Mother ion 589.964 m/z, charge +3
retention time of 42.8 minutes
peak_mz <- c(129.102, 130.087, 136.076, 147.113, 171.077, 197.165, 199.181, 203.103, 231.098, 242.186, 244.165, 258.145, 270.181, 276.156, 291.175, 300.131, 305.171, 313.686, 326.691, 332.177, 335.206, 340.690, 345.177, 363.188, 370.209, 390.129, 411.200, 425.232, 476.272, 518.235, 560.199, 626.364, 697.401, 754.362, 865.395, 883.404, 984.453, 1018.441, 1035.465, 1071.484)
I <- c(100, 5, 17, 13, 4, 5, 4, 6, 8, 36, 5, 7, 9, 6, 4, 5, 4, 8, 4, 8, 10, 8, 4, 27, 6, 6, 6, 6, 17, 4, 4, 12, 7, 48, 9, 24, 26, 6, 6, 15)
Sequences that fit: {"(cam)-VIKNNASTEYDLSEK": "medium, 70%"}
Neutral mass: 1766.870 Da
Fragment ions: a1 at 129.102, y1-NH3 at 130.087, immonium Y at 136.076, y1 at 147.113, TE-CO internal at 203.103, TE internal at 231.098, a2 at 242.186, y2-H2O at 258.145, b2 at 270.181, y2 at 276.156, NNA internal at 300.131, b5-NH3^2+ at 305.171, b5^2+ at 313.686, b6-NH3^2+ at 340.690, y3-H2O at 345.177, y3 at 363.188, y4 at 476.272, b5 at 626.364, b6 at 697.401, y6 at 754.362, y7-H2O at 865.395, y7 at 883.404, y8 at 984.453, y9 at 1071.484

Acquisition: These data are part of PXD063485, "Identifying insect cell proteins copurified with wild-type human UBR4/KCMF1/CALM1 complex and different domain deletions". The biological source of the sample is Trichoplusia ni. Conditions of this sample: strain: High Five cells; material: purified recombinant human UBR4/KCMF1/CALM1 complex with copurified insect proteins; extract: HisTrap affinity and size-exclusion purification. The proteins were cleaved with trypsin. Spectra were acquired by HCD fragmentation; the instrument was Orbitrap Exploris 480.